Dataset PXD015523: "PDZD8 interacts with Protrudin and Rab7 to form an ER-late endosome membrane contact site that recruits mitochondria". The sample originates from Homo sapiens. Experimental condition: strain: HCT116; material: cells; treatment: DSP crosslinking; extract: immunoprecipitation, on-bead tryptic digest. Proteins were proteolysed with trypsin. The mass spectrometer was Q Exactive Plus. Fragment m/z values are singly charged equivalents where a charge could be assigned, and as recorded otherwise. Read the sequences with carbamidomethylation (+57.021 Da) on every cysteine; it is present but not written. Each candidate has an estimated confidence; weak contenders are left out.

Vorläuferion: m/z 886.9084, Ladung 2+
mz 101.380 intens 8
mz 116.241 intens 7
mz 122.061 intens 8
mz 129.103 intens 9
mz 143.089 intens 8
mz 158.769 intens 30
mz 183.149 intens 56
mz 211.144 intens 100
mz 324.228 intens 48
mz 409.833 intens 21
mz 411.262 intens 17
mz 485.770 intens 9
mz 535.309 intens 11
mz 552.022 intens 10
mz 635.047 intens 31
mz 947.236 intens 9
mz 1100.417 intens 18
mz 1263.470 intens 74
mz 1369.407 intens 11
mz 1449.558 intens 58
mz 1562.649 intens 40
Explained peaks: 211.144 is b2, 183.149 is a2, 1562.649 is y15, 129.103 is y1-H2O
Putative IDs:
- IPGSHGCIMADEMGLGK	60%
Neutral mass: 1771.802 Da